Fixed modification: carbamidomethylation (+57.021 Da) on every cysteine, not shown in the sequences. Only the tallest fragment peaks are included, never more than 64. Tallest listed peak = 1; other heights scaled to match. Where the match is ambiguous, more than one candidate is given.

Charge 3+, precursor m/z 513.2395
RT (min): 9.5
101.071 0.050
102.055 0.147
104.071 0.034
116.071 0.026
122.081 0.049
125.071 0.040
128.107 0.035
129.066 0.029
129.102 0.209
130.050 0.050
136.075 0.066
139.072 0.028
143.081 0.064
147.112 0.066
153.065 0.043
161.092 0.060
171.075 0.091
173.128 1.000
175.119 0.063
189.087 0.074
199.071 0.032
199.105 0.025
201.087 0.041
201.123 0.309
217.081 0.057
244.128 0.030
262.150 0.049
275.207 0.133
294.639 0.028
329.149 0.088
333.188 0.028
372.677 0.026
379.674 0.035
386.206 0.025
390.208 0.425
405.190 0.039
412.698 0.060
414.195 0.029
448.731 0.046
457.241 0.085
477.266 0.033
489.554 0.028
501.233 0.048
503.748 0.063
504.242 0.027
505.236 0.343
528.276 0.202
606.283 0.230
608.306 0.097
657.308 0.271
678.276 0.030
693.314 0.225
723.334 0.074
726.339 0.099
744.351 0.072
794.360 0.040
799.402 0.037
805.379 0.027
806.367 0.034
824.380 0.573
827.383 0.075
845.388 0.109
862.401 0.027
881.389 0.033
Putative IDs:
- KGAEAAESTSTDGASR [0.99]
Mods: none | Elemental formula: C59H100N20O28 | Calculated mass: 1536.7016 Da | Share of listed intensity explained: 35% | Backbone bonds with an ion: 12 of 15 | Measured neutral mass: 1536.697 Da
Peak labels: {"102.06": "immonium E", "175.12": "y1", "262.15": "y2", "294.64": "y6-H2O++", "333.19": "y3", "372.68": "b8++", "386.21": "b4", "390.21": "y4", "414.20": "b9-H2O++", "457.24": "b5", "505.24": "y5", "528.28": "b6", "606.28": "y6", "693.31": "y7", "726.34": "b8-H2O", "744.35": "b8", "794.36": "y8", "827.38": "b9-H2O", "845.39": "b9", "881.39": "y9"}

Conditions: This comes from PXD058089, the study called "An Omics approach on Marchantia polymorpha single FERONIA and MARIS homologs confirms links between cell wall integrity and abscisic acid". Source organism: Marchantia polymorpha. Experimental condition: run type: fraction series; material: thallus with rhizoids; pooled conditions: Tak-1, Tak-2, Mpfer-1, Mpmri-1; extract: strong cation exchange fractionation; fraction: SCX fraction 6. Proteolytic enzyme: trypsin. Spectra were recorded on Q Exactive Plus using HCD fragmentation.